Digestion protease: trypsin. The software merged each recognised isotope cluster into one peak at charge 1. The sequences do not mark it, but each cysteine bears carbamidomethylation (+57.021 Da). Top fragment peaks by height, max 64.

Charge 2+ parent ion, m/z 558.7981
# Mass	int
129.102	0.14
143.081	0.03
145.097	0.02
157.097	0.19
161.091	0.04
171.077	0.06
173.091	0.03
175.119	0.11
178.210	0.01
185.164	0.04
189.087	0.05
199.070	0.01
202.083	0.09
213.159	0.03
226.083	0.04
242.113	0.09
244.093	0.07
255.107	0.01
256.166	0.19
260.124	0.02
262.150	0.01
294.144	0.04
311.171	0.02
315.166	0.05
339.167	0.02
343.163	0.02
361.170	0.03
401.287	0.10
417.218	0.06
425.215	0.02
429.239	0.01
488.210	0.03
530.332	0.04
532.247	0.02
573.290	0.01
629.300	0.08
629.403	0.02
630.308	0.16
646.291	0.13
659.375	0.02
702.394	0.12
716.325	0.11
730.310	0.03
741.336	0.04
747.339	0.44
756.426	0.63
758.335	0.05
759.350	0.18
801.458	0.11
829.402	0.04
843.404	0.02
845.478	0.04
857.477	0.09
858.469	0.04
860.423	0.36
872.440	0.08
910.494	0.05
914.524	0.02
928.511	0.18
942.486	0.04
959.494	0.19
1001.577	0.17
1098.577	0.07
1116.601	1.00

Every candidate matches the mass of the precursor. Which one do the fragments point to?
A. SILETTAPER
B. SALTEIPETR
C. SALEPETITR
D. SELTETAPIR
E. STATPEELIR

E
Matches among the b and y ions: 3 for A, 2 for B, 2 for C, 3 for D and 13 for E.

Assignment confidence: 0.99
Interpreted peaks:
mz,ion
161.091,a2
171.077,b2-H2O
175.119,y1
189.087,b2
242.113,b3-H2O
260.124,b3
343.163,b4-H2O
361.170,b4
401.287,y3
429.239,y7^2
530.332,y4
659.375,y5
756.426,y6
829.402,b8
857.477,y7
910.494,y8-H2O
928.511,y8
942.486,b9